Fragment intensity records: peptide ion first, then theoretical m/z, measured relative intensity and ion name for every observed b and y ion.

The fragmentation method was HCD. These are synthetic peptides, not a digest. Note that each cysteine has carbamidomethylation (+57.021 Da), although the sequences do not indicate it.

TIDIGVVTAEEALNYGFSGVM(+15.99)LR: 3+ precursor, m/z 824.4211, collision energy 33
175.119 27 y1
215.139 32 b2
288.203 9 y2
330.166 62 b3
435.238 14 y3
443.250 6 b4
500.271 14 b5
534.307 7 y4
591.328 34 y5
599.340 20 b6
678.360 52 y6
698.408 11 b7
799.456 2 b8
825.429 33 y7
870.493 4 b9
882.450 100 y8
999.536 5 b10
1045.514 43 y9
1128.578 3 b11
1159.556 42 y10
1199.615 4 b12
1272.641 15 y11
1343.678 6 y12
1472.720 5 y13
1601.763 4 y14
1773.848 3 y16

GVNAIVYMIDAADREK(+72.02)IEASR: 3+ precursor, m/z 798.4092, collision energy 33
136.074 12 immonium Y
157.097 9 b2
175.119 8 y1
262.151 1 y2
271.140 25 b3
333.188 7 y3
342.177 26 b4
455.261 7 b5
462.231 1 y4
530.791 15 y8 2+
554.330 1 b6
575.315 2 y5
588.304 1 y9 2+
623.823 2 y10 2+
659.341 32 y11 2+
716.855 7 y12 2+
773.397 13 y13 2+
775.431 3 y6
838.917 23 y14 2+
904.473 2 y7
920.449 64 y15 2+
969.983 100 y16 2+
1026.525 39 y17 2+
1060.575 2 y8
1062.044 15 y18 2+
1119.065 16 y19 2+

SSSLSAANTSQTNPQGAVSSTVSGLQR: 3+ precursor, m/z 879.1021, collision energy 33
175.071 2 b2
175.119 17 y1
262.103 7 b3
303.178 4 y2
375.187 4 b4
416.262 3 y3
462.219 3 b5
473.283 16 y4
533.257 3 b6
560.315 34 y5
604.294 3 b7
659.383 20 y6
693.870 22 y14 2+
718.337 3 b8
760.431 17 y7
819.384 6 b9
847.463 32 y8
906.416 2 b10
934.495 100 y9
1033.564 43 y10
1034.475 2 b11
1104.601 19 y11
1135.523 2 b12
1161.622 54 y12
1249.566 5 b13
1289.681 7 y13
1386.734 28 y14
1500.776 4 y15
1601.824 3 y16

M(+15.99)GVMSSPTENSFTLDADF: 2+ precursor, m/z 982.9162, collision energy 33
166.086 36 y1
205.064 27 b2
281.113 47 y2
304.133 100 b3
352.150 5 y3
435.173 21 b4
522.205 8 b5
936.380 7 b9
1050.423 5 b10
1137.455 6 b11

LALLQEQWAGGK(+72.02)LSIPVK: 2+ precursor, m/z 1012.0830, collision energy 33
147.113 25 y1
185.128 40 b2
246.181 6 y2
298.213 53 b3
343.234 100 y3
456.318 13 y4
543.350 8 y5
656.434 8 y6
668.398 4 b6
970.593 32 y9
1041.630 23 y10
1227.710 21 y11
1355.768 7 y12
1484.811 9 y13
1612.869 5 y14

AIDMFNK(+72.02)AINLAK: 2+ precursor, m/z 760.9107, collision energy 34
147.113 18 y1
185.128 38 b2
218.150 21 y2
300.155 100 b3
331.234 12 y3
431.196 5 b4
445.277 40 y4
545.816 3 y9 2+
558.361 24 y5
629.398 40 y6
829.514 22 y7
892.423 7 b7
943.557 45 y8
963.460 3 b8
1090.625 38 y9
1221.666 12 y10
1336.693 30 y11

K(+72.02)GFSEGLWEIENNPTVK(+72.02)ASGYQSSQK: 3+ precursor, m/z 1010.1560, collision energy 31
147.113 18 y1
225.121 1 y4 2+
258.145 44 b2
275.171 8 y2
362.203 23 y3
399.193 4 y7 2+
405.213 38 b3
449.235 33 y4
489.240 6 b8 2+
492.245 2 b4
553.761 8 b9 2+
577.294 18 y5
578.286 22 y10 2+
610.303 8 b10 2+
621.288 21 b5
627.820 5 y11 2+
674.825 1 b11 2+
678.309 6 b6
678.344 1 y12 2+
726.870 50 y13 2+
731.846 1 b12 2+
740.357 15 y6
783.892 10 y14 2+
788.868 13 b13 2+
791.393 40 b7
797.379 50 y7
837.394 1 b14 2+
840.913 6 y15 2+
884.411 74 y8
937.452 1 b16 2+
955.448 94 y9
977.473 29 b8
1037.510 4 b17 2+
1106.515 37 b9
1155.564 100 y10
1219.599 18 b10
1254.632 33 y11
1312.627 1 y23 2+
1348.642 14 b11
1355.680 28 y12
1377.648 3 b24 2+
1452.733 40 y13
1462.685 4 b12
1566.776 4 y14
1576.728 17 b13
1774.828 5 b15
1922.945 1 y17

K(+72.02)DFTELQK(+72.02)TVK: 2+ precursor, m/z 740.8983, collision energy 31
147.113 48 y1
316.150 100 b2
347.229 28 y3
463.219 71 b3
547.345 17 y4
564.266 1 b4
567.787 4 b8 2+
583.327 55 y9 2+
618.311 4 b9 2+
640.840 4 y10 2+
675.404 17 y5
693.309 1 b5
788.488 56 y6
806.393 1 b6
917.530 29 y7
934.452 12 b7
1018.578 64 y8
1165.646 46 y9
1280.673 32 y10
1334.684 2 b10